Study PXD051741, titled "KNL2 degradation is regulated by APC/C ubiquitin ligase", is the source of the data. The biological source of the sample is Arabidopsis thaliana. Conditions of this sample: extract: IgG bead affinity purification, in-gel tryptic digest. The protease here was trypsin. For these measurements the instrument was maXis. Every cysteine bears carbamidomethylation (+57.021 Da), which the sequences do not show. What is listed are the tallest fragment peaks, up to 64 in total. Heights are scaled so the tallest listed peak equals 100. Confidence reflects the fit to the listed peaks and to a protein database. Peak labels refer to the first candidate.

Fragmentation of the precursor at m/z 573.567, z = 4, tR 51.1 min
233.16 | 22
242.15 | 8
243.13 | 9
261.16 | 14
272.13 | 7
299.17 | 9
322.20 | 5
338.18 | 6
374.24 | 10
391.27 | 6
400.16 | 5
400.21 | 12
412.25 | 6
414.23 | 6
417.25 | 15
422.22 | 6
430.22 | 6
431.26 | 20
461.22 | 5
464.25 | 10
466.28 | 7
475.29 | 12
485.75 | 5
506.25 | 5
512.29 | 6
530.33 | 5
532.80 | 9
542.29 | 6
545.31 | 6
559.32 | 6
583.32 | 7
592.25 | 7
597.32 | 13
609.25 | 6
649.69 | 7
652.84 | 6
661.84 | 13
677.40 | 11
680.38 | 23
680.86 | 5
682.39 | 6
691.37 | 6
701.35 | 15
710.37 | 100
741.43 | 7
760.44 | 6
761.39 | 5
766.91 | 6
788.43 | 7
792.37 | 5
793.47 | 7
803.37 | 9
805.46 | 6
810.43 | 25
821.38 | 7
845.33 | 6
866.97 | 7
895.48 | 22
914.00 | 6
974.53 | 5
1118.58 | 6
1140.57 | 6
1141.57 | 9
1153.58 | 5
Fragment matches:
ion	m/z
y4	512.29
y5 +A	583.32
y6 +P	680.38
y7 +L	793.47
y8++ +R	475.29
y9++ +D	532.80
y10++ +E	597.32
y11++ +E	661.84
y12++ +P	710.37
y13++ +L	766.91
y14++ +S	810.43
y15++ +I	866.97
y16++ +G	895.48
b2 +FI	261.16
b3 +L	374.24
b5 +QG	559.32
y8-H2O++	466.28
y11-H2O++	652.84
y12-H2O++	701.35
b5-NH3	542.29
b7-H2O	741.43
a2	233.16
int(LQ)	242.15
int(DR)	272.13
int(LQG)	299.17
Putative peptide: FILQGISLPEEDRLPASLHR
ID confidence: near certain
Mods: none
Calculated monoisotopic mass: 2290.2434 Da
Share of listed intensity explained: 57%
Backbone bonds with an ion: 15 of 19
Neutral mass: 2290.239 Da